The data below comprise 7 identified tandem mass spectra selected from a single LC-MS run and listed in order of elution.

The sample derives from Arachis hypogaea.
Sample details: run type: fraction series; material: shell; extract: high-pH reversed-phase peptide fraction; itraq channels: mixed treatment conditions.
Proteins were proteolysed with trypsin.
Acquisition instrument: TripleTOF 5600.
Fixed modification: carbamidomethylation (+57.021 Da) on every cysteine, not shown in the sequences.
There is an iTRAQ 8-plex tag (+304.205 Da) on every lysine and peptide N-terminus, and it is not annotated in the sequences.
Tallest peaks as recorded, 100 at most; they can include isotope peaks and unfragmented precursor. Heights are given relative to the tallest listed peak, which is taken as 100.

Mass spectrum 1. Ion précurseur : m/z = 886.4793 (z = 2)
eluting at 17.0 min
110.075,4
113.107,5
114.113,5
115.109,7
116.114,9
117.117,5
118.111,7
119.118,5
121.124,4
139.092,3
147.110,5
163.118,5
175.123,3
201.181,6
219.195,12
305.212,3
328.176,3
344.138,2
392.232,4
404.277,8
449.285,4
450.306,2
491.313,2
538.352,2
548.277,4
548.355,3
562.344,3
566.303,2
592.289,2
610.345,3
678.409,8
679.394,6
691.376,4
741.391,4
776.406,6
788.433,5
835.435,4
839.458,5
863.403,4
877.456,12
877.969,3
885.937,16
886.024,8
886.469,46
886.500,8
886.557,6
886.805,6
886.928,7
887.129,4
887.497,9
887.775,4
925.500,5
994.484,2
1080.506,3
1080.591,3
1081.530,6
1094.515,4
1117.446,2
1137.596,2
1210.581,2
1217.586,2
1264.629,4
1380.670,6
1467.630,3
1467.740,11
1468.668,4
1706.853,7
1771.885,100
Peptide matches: {"SGLESNSDLGYGIR": 0.90}
Calculated mass: 1770.9055 Da
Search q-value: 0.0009
Organism: Arachis hypogaea
Fragment matches: 877.456: precursor-H2O 2+; 116.114: reporter ion; 118.111: reporter ion; 115.109: reporter ion; 1081.530: y10; 776.406: y7-NH3; 1380.670: y13; 114.113: reporter ion; 119.118: reporter ion; 113.107: reporter ion; 117.117: reporter ion; 548.277: y5-NH3; 1264.629: b10; 1094.515: b8; 562.344: b3; 305.212: whole tag; 994.484: y9; 1210.581: y11

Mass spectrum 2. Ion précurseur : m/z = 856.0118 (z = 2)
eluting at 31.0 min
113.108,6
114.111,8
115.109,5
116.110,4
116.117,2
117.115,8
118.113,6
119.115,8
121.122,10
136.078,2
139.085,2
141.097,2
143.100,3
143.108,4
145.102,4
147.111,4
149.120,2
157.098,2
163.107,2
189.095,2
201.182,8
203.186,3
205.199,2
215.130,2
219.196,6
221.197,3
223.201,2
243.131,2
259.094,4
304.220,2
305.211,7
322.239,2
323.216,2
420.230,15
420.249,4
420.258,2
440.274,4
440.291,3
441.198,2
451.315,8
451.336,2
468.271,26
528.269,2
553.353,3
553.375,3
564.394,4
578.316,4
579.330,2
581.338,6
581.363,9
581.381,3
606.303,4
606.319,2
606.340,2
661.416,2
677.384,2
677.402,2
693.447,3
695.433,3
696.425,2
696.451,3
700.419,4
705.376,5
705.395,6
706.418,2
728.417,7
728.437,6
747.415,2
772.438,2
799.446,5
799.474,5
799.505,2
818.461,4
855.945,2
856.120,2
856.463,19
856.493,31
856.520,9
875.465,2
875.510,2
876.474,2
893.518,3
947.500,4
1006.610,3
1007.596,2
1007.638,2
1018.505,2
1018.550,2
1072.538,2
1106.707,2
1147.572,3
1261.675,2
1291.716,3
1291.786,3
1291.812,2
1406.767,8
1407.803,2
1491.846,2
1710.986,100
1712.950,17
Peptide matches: {"DWVIEAELK": 0.90}
Calculated mass: 1709.9813 Da
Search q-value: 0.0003
Fragment matches: 1710.986: precursor; 121.122: reporter ion; 114.111: reporter ion; 117.115: reporter ion; 119.115: reporter ion; 451.315: y1; 305.211: whole tag; 705.395: b3; 113.108: reporter ion; 118.113: reporter ion; 115.109: reporter ion; 564.394: y2; 116.110: reporter ion; 818.461: b4; 947.500: b5; 578.316: a2; 893.518: y5; 693.447: y3; 1147.572: b7; 1006.610: y6; 553.353: y7 2+; 677.384: a3; 875.510: y5-H2O; 116.117: reporter ion; 606.319: b2; 1018.550: b6

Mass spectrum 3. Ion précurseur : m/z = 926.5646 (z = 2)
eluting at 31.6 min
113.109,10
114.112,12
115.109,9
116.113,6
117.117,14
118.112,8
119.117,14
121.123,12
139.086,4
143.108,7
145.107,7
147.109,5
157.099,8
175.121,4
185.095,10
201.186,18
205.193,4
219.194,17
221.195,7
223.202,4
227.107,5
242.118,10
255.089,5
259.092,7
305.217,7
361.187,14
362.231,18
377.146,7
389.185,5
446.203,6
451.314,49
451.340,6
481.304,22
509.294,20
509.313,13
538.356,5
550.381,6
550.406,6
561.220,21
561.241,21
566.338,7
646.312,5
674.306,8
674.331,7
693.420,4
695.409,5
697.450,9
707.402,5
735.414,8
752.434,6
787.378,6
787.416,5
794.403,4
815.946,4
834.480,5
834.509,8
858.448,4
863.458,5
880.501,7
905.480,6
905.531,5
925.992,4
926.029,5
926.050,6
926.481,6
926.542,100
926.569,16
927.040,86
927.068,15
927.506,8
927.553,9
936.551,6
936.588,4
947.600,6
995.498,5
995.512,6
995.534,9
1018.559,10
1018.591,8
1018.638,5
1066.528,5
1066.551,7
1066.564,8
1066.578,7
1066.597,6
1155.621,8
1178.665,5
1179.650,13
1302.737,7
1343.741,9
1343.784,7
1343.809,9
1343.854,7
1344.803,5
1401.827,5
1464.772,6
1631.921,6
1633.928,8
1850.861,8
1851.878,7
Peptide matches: {"GFPEVALHFVK": 0.99}
Calculated mass: 1851.0868 Da
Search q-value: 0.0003
Fragment matches: 926.542: precursor 2+; 927.040: precursor 2+ isotope; 451.314: y1; 481.304: a2; 509.294: b2; 362.231: b1; 119.117: reporter ion; 117.117: reporter ion; 121.123: reporter ion; 114.112: reporter ion; 113.109: reporter ion; 1343.809: y9; 115.109: reporter ion; 697.450: y3; 1155.621: b8; 118.112: reporter ion; 834.509: y4; 1018.591: b7; 1302.737: b9; 905.480: b6; 550.381: y2; 947.600: y5; 116.113: reporter ion; 834.480: b5; 1344.803: y9 isotope; 1018.638: y6

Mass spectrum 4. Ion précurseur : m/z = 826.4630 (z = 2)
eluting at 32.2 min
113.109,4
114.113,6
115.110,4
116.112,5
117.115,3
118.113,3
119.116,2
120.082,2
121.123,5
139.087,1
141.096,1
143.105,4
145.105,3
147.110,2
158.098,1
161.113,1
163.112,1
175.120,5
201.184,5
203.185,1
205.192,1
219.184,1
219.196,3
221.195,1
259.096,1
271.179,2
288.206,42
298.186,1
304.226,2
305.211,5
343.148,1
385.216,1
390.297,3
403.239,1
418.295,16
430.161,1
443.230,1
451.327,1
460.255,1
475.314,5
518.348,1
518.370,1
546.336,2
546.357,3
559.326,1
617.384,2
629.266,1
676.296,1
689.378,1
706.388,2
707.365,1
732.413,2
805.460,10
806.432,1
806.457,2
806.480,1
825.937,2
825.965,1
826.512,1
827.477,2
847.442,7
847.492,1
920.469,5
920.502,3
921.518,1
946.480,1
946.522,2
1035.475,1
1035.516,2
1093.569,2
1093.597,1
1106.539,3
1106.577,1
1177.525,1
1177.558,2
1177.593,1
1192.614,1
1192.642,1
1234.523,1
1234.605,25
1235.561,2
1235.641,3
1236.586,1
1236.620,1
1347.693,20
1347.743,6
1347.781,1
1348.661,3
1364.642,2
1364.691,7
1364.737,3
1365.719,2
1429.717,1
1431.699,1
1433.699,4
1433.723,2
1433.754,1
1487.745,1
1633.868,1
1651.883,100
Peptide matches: {"IGAADDVFVGDIR": 0.99}
Calculated mass: 1650.8884 Da
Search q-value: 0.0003
Organism: Arachis hypogaea
Fragment matches: 1651.883: precursor; 288.206: y2; 1234.605: y12; 418.295: b1; 805.460: y7; 847.442: b6; 1364.691: b11; 114.113: reporter ion; 116.112: reporter ion; 175.120: y1; 920.469: y8; 475.314: b2; 305.211: whole tag; 115.110: reporter ion; 113.109: reporter ion; 117.115: reporter ion; 118.113: reporter ion; 390.297: a1; 1106.539: y10; 546.357: b3; 732.413: b5; 119.116: reporter ion; 946.522: b7; 1035.516: y9; 271.179: y2-NH3; 706.388: y6; 617.384: b4; 1093.569: b8; 806.457: y7 isotope; 460.255: y4; 1192.642: b9; 1177.593: y11; 385.216: y3-H2O; 443.230: y4-NH3; 559.326: y5; 403.239: y7 2+

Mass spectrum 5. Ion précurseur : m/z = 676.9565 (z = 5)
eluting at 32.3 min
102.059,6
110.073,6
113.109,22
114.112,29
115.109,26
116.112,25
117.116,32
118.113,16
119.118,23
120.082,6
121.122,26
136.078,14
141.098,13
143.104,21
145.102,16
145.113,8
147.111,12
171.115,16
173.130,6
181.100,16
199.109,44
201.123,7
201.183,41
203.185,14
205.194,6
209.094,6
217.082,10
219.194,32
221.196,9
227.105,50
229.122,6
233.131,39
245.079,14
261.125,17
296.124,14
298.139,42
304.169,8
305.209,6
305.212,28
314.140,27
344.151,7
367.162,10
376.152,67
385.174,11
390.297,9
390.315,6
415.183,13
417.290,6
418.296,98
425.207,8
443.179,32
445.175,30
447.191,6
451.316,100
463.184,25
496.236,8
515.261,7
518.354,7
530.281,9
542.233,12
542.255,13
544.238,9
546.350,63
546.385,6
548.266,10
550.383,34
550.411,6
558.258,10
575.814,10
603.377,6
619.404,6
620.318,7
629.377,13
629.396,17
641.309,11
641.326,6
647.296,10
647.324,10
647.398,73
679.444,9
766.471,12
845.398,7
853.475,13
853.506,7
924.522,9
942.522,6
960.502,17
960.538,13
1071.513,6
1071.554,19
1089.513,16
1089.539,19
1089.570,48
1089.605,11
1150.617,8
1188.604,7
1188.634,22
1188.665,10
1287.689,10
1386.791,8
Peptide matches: {"IQTPTDEVVVPYDSLAPTPEASSEVK": 0.99}
Calculated mass: 3379.7860 Da
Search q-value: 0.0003
Fragment matches: 451.316: y1; 418.296: b1; 647.398: b3; 546.350: b2; 1089.570: b7; 298.139: internal-PEA; 550.383: y2; 117.116: reporter ion; 114.112: reporter ion; 305.212: whole tag; 121.122: reporter ion; 115.109: reporter ion; 116.112: reporter ion; 119.118: reporter ion; 1188.634: b8; 113.109: reporter ion; 1071.554: b7-H2O; 629.396: b3-H2O; 118.113: reporter ion; 136.078: imm Y; 960.538: b6; 415.183: internal-TPTD; 766.471: y4; 641.309: internal-PTDEVV; 575.814: y8 2+; 1287.689: b9; 647.296: internal-PYDSLA; 924.522: y6; 390.297: a1; 1386.791: b10; 496.236: internal-PTPEA; 1150.617: y8; 518.354: a2; 853.506: y5; 942.522: b6-H2O; 619.404: a3

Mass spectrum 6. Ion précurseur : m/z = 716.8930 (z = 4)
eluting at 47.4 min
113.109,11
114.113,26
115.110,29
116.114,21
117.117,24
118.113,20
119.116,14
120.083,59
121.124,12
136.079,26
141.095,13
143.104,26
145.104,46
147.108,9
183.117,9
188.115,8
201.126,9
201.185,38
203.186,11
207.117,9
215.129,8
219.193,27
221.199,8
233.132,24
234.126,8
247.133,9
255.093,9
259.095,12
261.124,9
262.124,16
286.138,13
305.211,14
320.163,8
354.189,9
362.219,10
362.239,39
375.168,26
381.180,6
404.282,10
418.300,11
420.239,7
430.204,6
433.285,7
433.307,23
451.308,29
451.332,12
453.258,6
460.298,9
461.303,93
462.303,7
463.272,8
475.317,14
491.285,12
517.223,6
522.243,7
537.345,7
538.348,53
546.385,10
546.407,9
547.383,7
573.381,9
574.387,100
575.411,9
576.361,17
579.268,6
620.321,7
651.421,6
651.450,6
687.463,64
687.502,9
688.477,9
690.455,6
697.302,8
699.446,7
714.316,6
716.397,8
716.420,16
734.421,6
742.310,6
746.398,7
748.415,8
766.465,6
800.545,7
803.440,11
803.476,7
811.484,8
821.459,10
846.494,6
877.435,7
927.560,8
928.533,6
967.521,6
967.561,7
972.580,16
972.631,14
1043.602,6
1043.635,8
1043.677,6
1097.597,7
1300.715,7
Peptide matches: {"GVIILGDAPYNFGYLNSDISK": 0.99}
Calculated mass: 2863.5581 Da
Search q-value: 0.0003
Organism: Arachis hypogaea
Fragment matches: 574.387: b3; 461.303: b2; 687.463: b4; 538.348: y2; 362.239: b1; 115.110: reporter ion; 114.113: reporter ion; 375.168: internal-PYN; 117.117: reporter ion; 433.307: a2; 116.114: reporter ion; 118.113: reporter ion; 305.211: whole tag; 119.116: reporter ion; 286.138: internal-LGD; 113.109: reporter ion; 546.385: a3; 1043.635: b8; 547.383: a3 isotope; 462.303: b2 isotope; 800.545: b5; 1300.715: y9; 651.421: y3; 766.465: y4; 967.521: y6

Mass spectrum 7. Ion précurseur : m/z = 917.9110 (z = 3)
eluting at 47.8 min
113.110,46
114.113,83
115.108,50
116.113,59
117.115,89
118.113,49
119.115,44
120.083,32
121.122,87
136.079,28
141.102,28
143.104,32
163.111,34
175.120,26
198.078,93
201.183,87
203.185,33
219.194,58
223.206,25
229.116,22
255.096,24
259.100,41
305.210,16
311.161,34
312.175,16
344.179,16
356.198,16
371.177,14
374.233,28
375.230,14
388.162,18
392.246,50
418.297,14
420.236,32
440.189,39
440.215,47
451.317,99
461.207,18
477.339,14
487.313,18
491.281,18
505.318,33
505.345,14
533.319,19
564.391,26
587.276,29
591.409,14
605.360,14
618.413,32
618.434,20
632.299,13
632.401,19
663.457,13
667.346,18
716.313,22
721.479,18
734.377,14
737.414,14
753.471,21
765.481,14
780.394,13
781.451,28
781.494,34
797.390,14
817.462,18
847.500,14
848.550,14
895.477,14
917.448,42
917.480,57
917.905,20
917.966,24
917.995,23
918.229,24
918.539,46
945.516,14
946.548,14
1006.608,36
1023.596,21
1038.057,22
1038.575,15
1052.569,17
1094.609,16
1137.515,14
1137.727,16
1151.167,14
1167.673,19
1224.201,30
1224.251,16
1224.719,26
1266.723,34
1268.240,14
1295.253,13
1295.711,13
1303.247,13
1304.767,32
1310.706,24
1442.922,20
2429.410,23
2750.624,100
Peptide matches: {"SLLYIETADRPGLLVEIIK": 0.90}
Calculated mass: 2750.6407 Da
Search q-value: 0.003
Fragment matches: 451.317: y1; 117.115: reporter ion; 121.122: reporter ion; 114.113: reporter ion; 116.113: reporter ion; 115.108: reporter ion; 392.246: b1; 118.113: reporter ion; 113.110: reporter ion; 119.115: reporter ion; 505.318: b2; 618.413: b3; 564.391: y2; 1310.706: b9; 1023.596: b6; 487.313: b2-H2O; 721.479: y10 2+; 1094.609: b17 2+; 305.210: whole tag; 477.339: a2; 1151.167: b18 2+